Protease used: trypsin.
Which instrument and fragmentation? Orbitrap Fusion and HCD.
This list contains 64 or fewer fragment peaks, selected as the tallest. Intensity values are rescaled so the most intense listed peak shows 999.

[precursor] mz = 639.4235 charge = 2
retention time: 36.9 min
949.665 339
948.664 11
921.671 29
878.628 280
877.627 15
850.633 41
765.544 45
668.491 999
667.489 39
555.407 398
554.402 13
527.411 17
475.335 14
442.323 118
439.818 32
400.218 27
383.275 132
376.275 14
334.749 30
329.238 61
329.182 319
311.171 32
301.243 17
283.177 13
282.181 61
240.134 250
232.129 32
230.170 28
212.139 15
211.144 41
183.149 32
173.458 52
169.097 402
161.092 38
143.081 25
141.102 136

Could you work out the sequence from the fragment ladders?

The precursor ion (m/z 639.4235, charge 2+) has a neutral mass of 1276.832 Da.

For the y series, read from the C-terminus and start from water plus a proton (19.018):
y2 161.092: +142.074 = a mass that would fit A + A
y3 232.129: +71.037 = A
y4 329.182: +97.053 = P
y5 400.218: +71.036 = A
Remaining mass between the last y ion and MH+: 877.62 = unidentified residues

For the b series, read from the N-terminus and start from a proton (1.007):
b1 329.238: +328.231 = V with the terminal +229.16
b2 442.323: +113.085 = L/I
b3 555.407: +113.084 = L/I
b4 668.491: +113.084 = L/I
b5 765.544: +97.053 = P
b6 878.628: +113.084 = L/I
b7 949.665: +71.037 = A

Together the steps give [TMT6plex]-VLLLPLAPA<gap 142.074>, with each open stretch written as its mass. Any L could be I.

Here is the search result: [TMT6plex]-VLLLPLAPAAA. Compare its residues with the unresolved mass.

142.074 Da is AA, whose residues add up to 142.074.
Peptide mass: 1276.832 Da (calculated).

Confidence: 0.99
Marked peaks: 668.49 b4; 169.10 int(AP); 555.41 b3; 949.67 b7; 329.18 y4; 878.63 b6; 240.13 int(APA); 141.10 int(AP-CO); 442.32 b2; 329.24 b1; 282.18 int(PLA); 765.54 b5; 211.14 int(LP); 850.63 a6; 161.09 y2; 311.17 y4-H2O; 232.13 y3; 183.15 int(LP-CO); 921.67 a7; 230.17 cleaved tag; 400.22 y5; 143.08 y2-H2O; 527.41 a3; 301.24 a1